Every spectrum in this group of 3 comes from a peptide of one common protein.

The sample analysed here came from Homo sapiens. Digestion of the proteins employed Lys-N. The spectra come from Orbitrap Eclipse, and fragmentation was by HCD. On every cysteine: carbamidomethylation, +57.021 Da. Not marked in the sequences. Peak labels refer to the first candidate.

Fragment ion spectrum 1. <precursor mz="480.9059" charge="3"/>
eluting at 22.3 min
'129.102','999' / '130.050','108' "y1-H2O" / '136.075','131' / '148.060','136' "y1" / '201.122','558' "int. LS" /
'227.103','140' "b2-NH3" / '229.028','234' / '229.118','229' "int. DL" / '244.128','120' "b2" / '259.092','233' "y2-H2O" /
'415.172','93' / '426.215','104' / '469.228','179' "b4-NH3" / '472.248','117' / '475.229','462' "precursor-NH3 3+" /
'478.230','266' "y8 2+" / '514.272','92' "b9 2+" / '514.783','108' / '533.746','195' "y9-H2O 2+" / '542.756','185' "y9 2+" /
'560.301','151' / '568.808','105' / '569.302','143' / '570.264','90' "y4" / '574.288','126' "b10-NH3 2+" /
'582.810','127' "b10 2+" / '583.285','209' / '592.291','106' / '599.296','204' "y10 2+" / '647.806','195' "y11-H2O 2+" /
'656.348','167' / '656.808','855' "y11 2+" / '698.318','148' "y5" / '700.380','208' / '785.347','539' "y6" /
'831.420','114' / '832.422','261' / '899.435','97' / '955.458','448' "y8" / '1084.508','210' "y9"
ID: KDLEGLSQRHEE
Certainty: near certain
Could also be: -

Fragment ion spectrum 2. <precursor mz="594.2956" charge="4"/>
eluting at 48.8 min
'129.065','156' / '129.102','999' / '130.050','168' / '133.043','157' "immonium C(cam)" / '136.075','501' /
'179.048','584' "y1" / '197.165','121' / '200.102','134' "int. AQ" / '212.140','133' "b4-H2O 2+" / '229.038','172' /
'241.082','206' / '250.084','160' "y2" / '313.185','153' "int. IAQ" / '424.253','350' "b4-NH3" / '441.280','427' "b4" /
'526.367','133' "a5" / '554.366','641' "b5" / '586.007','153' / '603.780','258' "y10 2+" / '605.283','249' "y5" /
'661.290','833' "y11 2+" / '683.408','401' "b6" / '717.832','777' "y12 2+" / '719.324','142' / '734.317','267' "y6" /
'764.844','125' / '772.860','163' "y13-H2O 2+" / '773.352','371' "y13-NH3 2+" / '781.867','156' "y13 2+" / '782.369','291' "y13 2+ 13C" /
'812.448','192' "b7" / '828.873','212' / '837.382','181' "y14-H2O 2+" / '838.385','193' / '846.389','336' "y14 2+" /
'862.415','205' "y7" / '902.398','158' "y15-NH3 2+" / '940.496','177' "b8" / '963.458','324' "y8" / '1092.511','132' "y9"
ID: KIAQLEEQLDNETKERQAAC
Certainty: near certain
Could also be: -

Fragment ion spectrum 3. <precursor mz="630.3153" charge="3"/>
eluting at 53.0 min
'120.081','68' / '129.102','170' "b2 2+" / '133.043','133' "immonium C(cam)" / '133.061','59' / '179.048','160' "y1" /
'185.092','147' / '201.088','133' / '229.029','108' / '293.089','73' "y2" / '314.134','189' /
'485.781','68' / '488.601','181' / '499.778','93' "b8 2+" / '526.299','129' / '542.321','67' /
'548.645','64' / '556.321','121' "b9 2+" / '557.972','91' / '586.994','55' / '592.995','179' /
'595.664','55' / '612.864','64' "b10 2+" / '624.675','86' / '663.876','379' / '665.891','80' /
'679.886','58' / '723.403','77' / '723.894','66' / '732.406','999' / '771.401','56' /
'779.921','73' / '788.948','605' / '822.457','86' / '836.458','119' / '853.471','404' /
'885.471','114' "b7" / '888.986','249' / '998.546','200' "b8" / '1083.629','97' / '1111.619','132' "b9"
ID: KKLEEEQIILEDQNC
Certainty: near certain
Could also be: -

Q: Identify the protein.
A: Myosin-9 (MYH9, P35579).